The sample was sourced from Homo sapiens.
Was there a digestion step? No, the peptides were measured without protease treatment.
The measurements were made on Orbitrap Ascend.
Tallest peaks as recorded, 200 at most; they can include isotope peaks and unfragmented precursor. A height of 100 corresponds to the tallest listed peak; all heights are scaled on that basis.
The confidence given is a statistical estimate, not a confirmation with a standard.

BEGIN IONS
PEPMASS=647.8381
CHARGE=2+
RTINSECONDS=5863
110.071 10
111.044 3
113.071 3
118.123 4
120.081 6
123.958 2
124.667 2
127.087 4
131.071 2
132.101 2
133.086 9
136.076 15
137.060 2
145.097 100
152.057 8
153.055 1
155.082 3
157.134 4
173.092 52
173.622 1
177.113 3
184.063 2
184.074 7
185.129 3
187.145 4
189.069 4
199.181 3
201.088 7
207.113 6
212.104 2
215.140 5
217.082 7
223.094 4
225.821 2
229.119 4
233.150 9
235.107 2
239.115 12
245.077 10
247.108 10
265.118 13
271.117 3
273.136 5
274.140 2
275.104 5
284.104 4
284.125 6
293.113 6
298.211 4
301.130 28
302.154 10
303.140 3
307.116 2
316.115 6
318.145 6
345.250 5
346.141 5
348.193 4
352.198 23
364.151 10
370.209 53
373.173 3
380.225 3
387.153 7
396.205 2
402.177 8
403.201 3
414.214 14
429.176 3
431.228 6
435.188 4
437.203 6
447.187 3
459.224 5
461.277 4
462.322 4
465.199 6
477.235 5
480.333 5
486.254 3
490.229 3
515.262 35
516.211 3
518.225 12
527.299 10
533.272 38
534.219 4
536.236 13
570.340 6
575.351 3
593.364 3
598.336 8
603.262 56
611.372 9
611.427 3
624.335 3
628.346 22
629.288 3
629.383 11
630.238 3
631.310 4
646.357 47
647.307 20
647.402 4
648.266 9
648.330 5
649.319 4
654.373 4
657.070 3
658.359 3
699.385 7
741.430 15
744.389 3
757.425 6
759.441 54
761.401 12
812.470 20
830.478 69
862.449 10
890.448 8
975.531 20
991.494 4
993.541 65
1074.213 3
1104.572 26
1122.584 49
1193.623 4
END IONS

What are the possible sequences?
{"TAEYALLYHTL": 0.99}

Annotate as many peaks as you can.
110.07 = imm H | 132.10 = y1 | 136.08 = imm Y | 145.10 = a2 | 155.08 = b2-H2O | 157.13 = internal AL-CO | 173.09 = b2 | 185.13 = internal AL | 201.09 = internal AE | 207.11 = internal YA-CO | 215.14 = y2-H2O | 233.15 = y2 | 235.11 = internal YA | 239.12 = internal HT | 265.12 = internal EY-CO | 273.14 = internal YH-CO | 275.10 = internal EY-H2O | 284.13 = b3-H2O | 293.11 = internal EY | 298.21 = internal ALL | 301.13 = internal YH | 346.14 = internal AEY-H2O | 348.19 = internal YAL | 352.20 = y3-H2O | 364.15 = internal AEY | 370.21 = y3 | 380.23 = y6(2+) | 402.18 = internal YHT | 414.21 = internal LYH | 435.19 = internal AEYA | 437.20 = a4 | 447.19 = b4-H2O | 461.28 = internal YALL | 465.20 = b4 | 477.24 = internal EYAL | 515.26 = y4-H2O | 518.23 = b5-H2O | 527.30 = internal LLYH | 533.27 = y4 | 536.24 = b5 | 628.35 = y5-H2O | 631.31 = b6-H2O | 741.43 = y6-H2O | 744.39 = b7-H2O | 759.44 = y6 | 812.47 = y7-H2O | 830.48 = y7 | 975.53 = y8-H2O | 993.54 = y8 | 1104.57 = y9-H2O | 1122.58 = y9 | 1193.62 = y10

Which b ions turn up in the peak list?
b2, b4 and b5.

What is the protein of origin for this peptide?
Diamine oxidase [copper-containing] (AOC1, P19801), residues 145 to 155.

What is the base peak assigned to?
m/z 145.097, ion a2, the first 2 residues (TA), charge 1+, minus CO.